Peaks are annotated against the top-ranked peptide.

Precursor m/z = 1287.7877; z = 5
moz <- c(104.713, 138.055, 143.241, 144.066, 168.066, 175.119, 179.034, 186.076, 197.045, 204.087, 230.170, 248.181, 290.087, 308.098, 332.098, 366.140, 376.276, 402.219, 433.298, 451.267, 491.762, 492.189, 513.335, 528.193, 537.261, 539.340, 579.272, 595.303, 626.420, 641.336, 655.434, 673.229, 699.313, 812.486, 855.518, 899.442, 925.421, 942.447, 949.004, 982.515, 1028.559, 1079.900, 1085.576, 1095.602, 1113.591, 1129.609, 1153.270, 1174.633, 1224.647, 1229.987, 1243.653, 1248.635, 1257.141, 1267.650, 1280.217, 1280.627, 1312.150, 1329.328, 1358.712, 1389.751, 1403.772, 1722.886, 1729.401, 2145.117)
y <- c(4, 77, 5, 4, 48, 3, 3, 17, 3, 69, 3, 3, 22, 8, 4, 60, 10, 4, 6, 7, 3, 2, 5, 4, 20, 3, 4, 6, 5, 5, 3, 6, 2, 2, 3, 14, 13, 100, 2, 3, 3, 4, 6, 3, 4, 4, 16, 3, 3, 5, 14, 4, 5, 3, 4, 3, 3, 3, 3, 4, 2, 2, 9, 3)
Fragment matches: no ion series assigned
Proposed peptide: unknown
Measured neutral mass: 6433.902 Da

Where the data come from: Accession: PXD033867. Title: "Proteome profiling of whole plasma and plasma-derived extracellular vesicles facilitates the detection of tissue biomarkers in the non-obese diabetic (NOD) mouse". The origin of the sample is Mus musculus. Plasma from pre-diabetic NOD mice (a type 1 diabetes model) was profiled as whole depleted plasma and as plasma-derived extracellular vesicle fractions. The aim was to test whether parallel analysis increases proteome depth and helps find tissue-enriched proteins. Plasma depleted of albumin, transferrin and IgG, TMT 10-plex labelled, peptides fractionated by HiRIEF (IPG 3-10), then LC-MS/MS on Q Exactive HF. Digestion: trypsin. Fragmentation: HCD; instrument: Q Exactive HF.